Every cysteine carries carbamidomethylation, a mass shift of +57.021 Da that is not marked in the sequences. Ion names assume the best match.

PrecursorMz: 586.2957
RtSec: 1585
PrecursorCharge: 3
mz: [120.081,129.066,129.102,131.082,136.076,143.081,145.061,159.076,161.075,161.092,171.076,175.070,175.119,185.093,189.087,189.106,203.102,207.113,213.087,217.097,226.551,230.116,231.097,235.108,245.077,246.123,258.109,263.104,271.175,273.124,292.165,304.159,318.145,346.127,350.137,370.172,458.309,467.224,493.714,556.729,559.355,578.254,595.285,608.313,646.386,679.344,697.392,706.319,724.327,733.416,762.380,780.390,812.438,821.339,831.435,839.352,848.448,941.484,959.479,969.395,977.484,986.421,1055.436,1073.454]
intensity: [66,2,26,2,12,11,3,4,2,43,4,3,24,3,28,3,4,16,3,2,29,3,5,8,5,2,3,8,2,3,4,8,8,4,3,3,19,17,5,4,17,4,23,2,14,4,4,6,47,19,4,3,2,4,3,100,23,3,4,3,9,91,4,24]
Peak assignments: 175.119 -> y1 | 458.309 -> y4 | 559.355 -> y5 | 646.386 -> y6 | 733.416 -> y7 | 848.448 -> y8 | 977.484 -> y9 | 292.165 -> b2 | 608.313 -> b6 | 679.344 -> b7 | 780.390 -> b8 | 271.175 -> y2-NH3 | 959.479 -> y9-H2O | 595.285 -> y12-NH3++ | 762.380 -> b8-H2O | 230.116 -> internal ATG | 346.127 -> internal TED | 136.076 -> immonium Y
Peptide matches: {"YKSATGATEDSSTGLLR": 0.99}
Theoretical neutral mass: 1755.8639 Da
Share of listed intensity explained: 23%
Cleavages seen: 10 of 16
Source protein: Peptidase A1 domain-containing protein (FOMPIDRAFT_1022024, S8G0A7)

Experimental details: This one is from Fomitopsis pinicola. Cleaved with trypsin. The instrument was Orbitrap Exploris 480.